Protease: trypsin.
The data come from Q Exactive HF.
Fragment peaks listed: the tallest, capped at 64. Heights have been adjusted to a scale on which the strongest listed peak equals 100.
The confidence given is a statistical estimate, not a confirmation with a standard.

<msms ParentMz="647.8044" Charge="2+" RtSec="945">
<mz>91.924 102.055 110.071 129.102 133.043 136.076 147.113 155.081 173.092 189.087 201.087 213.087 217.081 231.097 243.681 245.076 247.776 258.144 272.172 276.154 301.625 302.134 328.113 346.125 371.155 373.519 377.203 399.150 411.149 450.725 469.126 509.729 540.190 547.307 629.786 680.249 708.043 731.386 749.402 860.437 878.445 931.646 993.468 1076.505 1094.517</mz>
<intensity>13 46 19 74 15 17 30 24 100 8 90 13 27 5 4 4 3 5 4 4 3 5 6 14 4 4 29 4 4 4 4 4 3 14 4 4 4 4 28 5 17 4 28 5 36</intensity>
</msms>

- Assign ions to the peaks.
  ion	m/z
immonium E	102.055
y1-H2O	129.102
y1	147.113
a2	173.092
internal TD-CO	189.087
b2	201.087
internal ET-H2O	213.087
internal TD	217.081
internal ET	231.097
internal DE	245.076
y2-H2O	258.144
y2	276.154
b3	302.134
internal ETD-H2O	328.113
internal ETD	346.125
y3	377.203
b4-H2O	399.150
y5	547.307
y7-H2O	731.386
y7	749.402
y8-H2O	860.437
y8	878.445
y9	993.468
y10-H2O	1076.505
y10	1094.517

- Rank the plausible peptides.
  #1 AETDETTGLTEK, probability 99%

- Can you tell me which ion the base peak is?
  At m/z 173.092 the ion is a2, which denotes the first 2 residues (AE), charge 1+, minus CO.

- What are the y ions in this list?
  y1, y2, y3, y5, y7, y8, y9 and y10.

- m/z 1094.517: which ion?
  The m/z 1094.517 peak is y10, meaning the last 10 residues (TDETTGLTEK), charge 1+.